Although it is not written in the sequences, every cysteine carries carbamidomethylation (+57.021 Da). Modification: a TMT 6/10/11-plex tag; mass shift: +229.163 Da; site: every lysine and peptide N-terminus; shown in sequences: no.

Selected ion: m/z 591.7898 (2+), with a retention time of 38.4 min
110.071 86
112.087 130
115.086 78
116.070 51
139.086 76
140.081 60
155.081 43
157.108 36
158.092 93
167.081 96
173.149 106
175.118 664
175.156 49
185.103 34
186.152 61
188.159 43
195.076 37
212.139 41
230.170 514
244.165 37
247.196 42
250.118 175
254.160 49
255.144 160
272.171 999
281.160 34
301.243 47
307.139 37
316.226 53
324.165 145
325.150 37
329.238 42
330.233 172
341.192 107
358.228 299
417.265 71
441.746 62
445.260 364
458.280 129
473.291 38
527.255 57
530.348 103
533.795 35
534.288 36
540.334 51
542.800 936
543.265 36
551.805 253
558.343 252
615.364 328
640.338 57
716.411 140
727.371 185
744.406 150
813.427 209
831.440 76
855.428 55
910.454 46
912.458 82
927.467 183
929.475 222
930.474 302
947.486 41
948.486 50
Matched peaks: {"y1 +R": 175.118, "y2 +P": 272.171, "b1 +Q": 358.228, "b2 +S": 445.260, "b3 +L": 558.343, "b4 +G": 615.364, "b5 +E": 744.406, "y1-H2O": 157.108, "y1-NH3": 158.092, "y2-H2O": 254.160, "y2-NH3": 255.144, "y3-H3PO4": 341.192, "y5-H3PO4": 527.255, "y6-H3PO4": 640.338, "b3-H2O": 540.334, "b6-H3PO4": 813.427, "a1": 330.233, "a2": 417.265, "a3": 530.348, "a5": 716.411, "prec-H3PO4^2+": 542.800, "Imm-R-NH3": 112.087, "tag ion": 230.170}
Best match: QSLGES[Phospho]PR
Est. probability: 0.99
PTMs: phosphorylation on S6 | Bonds covered: 7 of 7 | Protein match: Actin-binding LIM protein 1 (ABLIM1, O14639) | Measured neutral mass: 1181.565 Da

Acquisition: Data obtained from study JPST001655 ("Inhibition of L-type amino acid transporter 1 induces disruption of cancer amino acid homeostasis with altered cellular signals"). Material from Homo sapiens was analysed. Sample conditions: material: biliary tract cancer cells; strain: KKU-100; time: 15 min; extract: Fe(III)-IMAC phosphopeptide enrichment. Digestion was done with trypsin. Run on Q Exactive.